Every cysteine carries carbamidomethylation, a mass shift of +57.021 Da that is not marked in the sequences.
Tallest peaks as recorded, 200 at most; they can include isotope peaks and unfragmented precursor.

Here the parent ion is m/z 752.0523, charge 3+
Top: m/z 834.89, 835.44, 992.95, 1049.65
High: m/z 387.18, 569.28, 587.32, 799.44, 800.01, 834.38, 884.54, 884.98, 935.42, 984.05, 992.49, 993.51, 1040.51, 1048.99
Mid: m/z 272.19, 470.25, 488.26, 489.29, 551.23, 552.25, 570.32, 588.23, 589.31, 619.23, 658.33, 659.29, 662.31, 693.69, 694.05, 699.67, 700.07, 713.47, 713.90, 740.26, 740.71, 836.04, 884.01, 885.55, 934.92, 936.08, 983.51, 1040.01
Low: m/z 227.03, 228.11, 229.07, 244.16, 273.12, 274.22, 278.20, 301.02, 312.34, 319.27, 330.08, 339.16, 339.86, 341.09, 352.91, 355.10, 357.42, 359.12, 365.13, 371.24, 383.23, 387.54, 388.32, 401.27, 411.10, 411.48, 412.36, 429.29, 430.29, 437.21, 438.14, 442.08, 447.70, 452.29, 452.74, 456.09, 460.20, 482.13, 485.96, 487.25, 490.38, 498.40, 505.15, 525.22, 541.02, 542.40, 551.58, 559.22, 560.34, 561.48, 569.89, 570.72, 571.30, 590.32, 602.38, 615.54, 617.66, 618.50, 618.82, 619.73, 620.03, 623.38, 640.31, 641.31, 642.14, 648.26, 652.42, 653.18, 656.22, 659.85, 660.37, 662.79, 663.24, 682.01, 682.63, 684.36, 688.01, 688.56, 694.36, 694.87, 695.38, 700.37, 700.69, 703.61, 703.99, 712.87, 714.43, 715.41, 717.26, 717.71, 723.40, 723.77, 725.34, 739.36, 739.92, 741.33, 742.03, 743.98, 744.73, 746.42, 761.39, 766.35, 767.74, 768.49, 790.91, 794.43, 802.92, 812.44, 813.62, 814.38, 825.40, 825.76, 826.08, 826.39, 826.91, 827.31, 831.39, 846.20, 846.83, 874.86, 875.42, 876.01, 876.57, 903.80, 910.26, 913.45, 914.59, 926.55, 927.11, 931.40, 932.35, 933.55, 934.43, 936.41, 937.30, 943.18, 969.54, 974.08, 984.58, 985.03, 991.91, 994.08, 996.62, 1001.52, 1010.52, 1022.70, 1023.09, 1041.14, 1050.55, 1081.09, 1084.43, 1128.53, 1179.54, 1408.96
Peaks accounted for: 834.89 -> y16++ | 992.49 -> y19++ | 1048.99 -> y20++ | 569.28 -> b6-H2O+ | 587.32 -> b6+ | 387.18 -> b4+ | 699.67 -> y20+++ | 934.92 -> y18++ | 488.26 -> b5+ | 658.33 -> b7+ | 272.19 -> b3+ | 470.25 -> b5-H2O+ | 662.31 -> y12++ | 812.44 -> b9-H2O+ | 766.35 -> y7+ | 640.31 -> b7-H2O+ | 712.87 -> y13++ | 813.62 -> b9-H2O+ M+1
Likeliest peptide: SALDTVATATSNLDKNYGITAK
Assignment confidence: high, 99%
Chemical formula: C96H160N26O36
Monoisotopic mass: 2253.1489 Da
Error: -6.1 ppm
From protein: Uncharacterized protein (AB1Y20_020647, A0AB34JY14)
Measured neutral mass: 2253.135 Da
Order taken from the database: S1-A2, T8-A9, S11-K15, N16-K22

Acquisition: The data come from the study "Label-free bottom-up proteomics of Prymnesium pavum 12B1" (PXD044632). This sample is of Prymnesium parvum origin. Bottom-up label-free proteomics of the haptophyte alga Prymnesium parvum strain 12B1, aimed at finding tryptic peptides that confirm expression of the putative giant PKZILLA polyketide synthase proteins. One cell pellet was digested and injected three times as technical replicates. Experimental condition: strain: 12B1; material: lyophilized cell pellet; extract: tryptic peptides (urea/SDS lysate). The digestion used trypsin. How were the spectra acquired? On Orbitrap Fusion, using CID. Expect fragment mass errors of up to 0.5 m/z.